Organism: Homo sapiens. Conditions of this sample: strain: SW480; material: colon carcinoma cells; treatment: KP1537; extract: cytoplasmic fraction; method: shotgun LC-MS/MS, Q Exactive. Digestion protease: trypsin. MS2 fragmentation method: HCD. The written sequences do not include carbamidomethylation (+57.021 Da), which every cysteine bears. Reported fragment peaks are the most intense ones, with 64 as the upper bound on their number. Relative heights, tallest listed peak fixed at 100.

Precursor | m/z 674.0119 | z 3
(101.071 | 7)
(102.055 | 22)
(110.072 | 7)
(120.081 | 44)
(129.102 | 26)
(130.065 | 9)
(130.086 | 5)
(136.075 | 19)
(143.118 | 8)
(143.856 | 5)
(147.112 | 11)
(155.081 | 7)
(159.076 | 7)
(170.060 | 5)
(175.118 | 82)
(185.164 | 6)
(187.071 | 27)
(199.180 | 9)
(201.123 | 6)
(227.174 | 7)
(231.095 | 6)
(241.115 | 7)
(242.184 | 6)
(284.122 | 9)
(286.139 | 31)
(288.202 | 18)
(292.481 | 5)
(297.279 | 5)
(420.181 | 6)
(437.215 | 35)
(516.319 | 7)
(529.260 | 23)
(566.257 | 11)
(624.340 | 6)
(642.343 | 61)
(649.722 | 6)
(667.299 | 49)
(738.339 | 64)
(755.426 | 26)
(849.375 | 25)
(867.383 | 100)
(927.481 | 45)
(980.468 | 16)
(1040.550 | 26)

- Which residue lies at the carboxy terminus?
  R (arginine).

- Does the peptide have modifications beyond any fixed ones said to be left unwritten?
  No modifications to list.

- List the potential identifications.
  DAVLKDLGDLIEATEFDR
Reliability: firm, 99%

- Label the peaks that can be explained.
  175.118 y(1); 437.215 y(3); 566.257 y(4); 667.299 y(5); 738.339 y(6); 867.383 y(7); 980.468 y(8); 187.071 b(2); 286.139 b(3); 642.343 b(6); 755.426 b(7); 927.481 b(9); 1040.550 b(10); 420.181 y(3)-17; 849.375 y(7)-18; 624.340 b(6)-18; 159.076 a(2); 199.180 int. LI-28; 227.174 int. LI; 231.095 int. TE; 242.184 int. LK; 102.055 imm(E); 120.081 imm(F)

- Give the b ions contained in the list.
  b2, b3, b6, b7, b9 and b10.

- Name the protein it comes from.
  TELO2-interacting protein 2 (TTI2, Q6NXR4), residues 49 to 66.

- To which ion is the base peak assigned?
  m/z 867.383 is due to y(7), that is, the last 7 residues (EATEFDR), charge 1+.

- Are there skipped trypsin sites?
  1, located after K5.